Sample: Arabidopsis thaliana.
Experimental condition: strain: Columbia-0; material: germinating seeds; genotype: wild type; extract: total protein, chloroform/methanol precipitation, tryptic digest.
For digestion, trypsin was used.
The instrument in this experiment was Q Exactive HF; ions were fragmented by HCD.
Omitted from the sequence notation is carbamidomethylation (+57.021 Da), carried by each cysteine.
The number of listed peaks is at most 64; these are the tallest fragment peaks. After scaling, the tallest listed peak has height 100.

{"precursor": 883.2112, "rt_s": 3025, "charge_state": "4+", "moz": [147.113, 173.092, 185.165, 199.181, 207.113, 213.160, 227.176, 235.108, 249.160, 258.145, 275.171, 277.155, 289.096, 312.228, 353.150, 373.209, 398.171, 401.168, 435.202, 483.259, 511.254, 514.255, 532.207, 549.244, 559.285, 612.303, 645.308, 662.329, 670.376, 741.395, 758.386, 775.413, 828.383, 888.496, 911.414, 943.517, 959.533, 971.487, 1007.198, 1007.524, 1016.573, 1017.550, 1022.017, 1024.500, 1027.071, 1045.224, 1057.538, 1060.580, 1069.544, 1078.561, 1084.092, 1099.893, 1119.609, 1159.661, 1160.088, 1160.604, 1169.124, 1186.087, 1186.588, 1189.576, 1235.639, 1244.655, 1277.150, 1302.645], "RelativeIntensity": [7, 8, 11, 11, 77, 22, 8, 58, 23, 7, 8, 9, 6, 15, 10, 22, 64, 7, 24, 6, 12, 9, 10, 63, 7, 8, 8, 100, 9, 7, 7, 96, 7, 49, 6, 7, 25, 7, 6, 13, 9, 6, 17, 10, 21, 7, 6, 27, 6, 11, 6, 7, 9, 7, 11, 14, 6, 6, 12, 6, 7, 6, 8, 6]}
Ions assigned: 147.113 [y1], 173.092 [int TA], 199.181 [int IL-CO], 207.113 [a2], 227.176 [int IL], 235.108 [b2], 249.160 [int YI-CO], 258.145 [y2-NH3], 275.171 [y2], 277.155 [int YI], 289.096 [int CQ], 373.209 [int TAVT], 398.171 [b3], 401.168 [int DDLG], 435.202 [y3], 483.259 [a4], 511.254 [b4], 549.244 [y4], 612.303 [b5], 645.308 [y5-NH3], 662.329 [y5], 758.386 [y6-NH3], 775.413 [y6], 828.383 [b7], 888.496 [y7], 911.414 [b8-H2O], 959.533 [y8], 1007.198 [y29^3], 1007.524 [y29^3 isotope], 1024.500 [b9-H2O], 1060.580 [y9], 1159.661 [y10], 1186.087 [b23^2], 1186.588 [b23^2 isotope], 1244.655 [y24^2], 1277.150 [b25-H2O^2]
Proposed peptide: AYYITDTTILDKADDLGKGGSTAVTAILINCQK [99%]
Mods: only the fixed ones; Molecular formula: C154H253N39O53S; Calculated monoisotopic mass: 3528.8022 Da; Precursor error: +3.8 ppm; Measured neutral mass: 3528.816 Da; Residues whose order the peaks leave open: A1-Y2, D6-T7, T8-I9, L10-A23